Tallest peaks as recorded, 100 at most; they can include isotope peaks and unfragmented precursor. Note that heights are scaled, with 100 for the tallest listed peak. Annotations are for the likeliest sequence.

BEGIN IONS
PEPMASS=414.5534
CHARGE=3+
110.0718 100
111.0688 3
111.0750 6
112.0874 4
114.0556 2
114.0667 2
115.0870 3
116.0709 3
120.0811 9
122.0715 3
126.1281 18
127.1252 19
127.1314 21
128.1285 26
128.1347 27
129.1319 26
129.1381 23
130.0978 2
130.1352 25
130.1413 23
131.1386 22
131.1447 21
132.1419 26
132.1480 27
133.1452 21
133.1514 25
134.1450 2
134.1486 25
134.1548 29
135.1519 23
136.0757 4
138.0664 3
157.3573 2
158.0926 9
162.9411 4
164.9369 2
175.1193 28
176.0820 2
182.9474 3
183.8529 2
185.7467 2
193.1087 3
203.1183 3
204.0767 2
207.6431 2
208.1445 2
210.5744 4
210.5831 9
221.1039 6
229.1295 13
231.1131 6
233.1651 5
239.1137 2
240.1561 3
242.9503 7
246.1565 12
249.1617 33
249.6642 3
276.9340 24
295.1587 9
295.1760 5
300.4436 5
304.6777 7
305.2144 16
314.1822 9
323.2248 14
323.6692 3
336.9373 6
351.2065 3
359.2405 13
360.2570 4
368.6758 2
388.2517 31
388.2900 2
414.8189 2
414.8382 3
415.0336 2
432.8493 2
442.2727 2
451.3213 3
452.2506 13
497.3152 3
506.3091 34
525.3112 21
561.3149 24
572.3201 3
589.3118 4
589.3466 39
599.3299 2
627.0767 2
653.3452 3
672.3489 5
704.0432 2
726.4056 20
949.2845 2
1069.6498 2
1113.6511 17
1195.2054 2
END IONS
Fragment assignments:
110.07	imm. H
111.08	imm. H 13C
112.09	imm. R-NH3
120.08	imm. F
126.13	tag reporter
127.13	tag reporter
127.13	tag reporter
128.13	tag reporter
128.13	tag reporter
129.13	tag reporter
129.14	tag reporter
130.14	tag reporter
130.14	tag reporter
131.14	tag reporter
131.14	tag reporter
132.14	tag reporter
132.15	tag reporter
133.15	tag reporter
133.15	tag reporter
134.15	tag reporter
134.15	tag reporter
134.15	tag reporter
135.15	tag reporter
158.09	y1-NH3
175.12	y1
229.13	y2-NH3
246.16	y2
295.16	b2 2+
305.21	tag ion
359.24	y3
368.68	b3 2+
452.25	b1
506.31	y4
525.31	b2-CH4SO
561.31	a2
589.31	b2
589.35	y5-CH4SO
653.35	y5
672.35	b3-CH4SO
726.41	y6-CH4SO
Leading candidate: [TMTpro]-M[Oxidation]HM[Oxidation]FIAR
ID confidence: 99%
Error: +0.2 ppm | Explained intensity: 74% | Cleavages seen: 6 of 6 | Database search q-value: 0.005

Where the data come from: Sample source (organism): Homo sapiens. Proteolytic enzyme: trypsin. Source instrument: Q Exactive HF-X. Peaks come from MaxQuant's processed lists, in which most multiply charged fragments are given as 1+.